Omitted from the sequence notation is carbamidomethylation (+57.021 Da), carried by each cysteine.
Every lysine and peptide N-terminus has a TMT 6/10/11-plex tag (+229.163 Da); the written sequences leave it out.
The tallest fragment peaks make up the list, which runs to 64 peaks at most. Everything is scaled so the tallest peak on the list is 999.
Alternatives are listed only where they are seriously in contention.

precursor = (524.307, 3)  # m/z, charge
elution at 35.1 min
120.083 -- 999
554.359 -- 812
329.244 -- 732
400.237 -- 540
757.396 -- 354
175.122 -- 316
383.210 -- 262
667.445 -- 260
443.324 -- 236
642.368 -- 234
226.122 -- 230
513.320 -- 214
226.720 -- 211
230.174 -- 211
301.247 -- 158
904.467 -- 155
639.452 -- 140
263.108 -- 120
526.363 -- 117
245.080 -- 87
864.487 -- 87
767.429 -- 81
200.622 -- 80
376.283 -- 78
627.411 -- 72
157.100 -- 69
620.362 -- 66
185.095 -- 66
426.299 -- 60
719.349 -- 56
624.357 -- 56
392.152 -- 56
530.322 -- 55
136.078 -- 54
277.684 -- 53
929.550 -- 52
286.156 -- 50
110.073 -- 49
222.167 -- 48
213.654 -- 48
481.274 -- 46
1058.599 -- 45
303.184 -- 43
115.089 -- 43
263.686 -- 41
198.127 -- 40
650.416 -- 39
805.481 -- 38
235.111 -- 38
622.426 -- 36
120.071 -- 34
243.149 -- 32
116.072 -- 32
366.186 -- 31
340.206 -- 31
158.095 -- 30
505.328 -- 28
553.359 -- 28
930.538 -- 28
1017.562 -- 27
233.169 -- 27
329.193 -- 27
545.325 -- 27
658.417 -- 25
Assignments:
| m/z | ion |
|---|---|
| 175.122 | y1 |
| 303.184 | y2 |
| 400.237 | y3 |
| 200.622 | y3^2 |
| 513.320 | y4 |
| 642.368 | y5 |
| 757.396 | y6 |
| 904.467 | y7 |
| 1017.562 | y8 |
| 329.244 | b1 |
| 426.299 | b2 |
| 554.359 | b3 |
| 667.445 | b4 |
| 929.550 | b6 |
| 1058.599 | b7 |
| 158.095 | y1-NH3 |
| 286.156 | y2-NH3 |
| 383.210 | y3-NH3 |
| 624.357 | y5-H2O |
| 650.416 | b4-NH3 |
| 301.247 | a1 |
| 526.363 | a3 |
| 639.452 | a4 |
| 198.127 | int(PQ-CO) |
| 226.122 | int(PQ) |
| 235.111 | int(FD-CO) |
| 245.080 | int(DE) |
| 263.108 | int(FD) |
| 392.152 | int(FDE) |
| 120.083 | imm(F) |
| 230.174 | cleaved tag |
| 930.538 | b6 13C |
Best candidate: VPQLFDEIPQR
Probability: 0.99
Modifications: only the fixed ones | Calculated mass: 1569.8718 Da | Share of listed intensity explained: 78% | Cleavages seen: 10 of 10 | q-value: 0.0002 | Stretches of unproven order: none

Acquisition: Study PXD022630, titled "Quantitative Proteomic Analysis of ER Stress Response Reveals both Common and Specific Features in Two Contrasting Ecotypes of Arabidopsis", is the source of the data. The sample originates from Arabidopsis thaliana. The sample: material: whole seedlings. Peptides were generated by digestion with trypsin. Mass spectrometer: Q Exactive. Fragmentation method: HCD.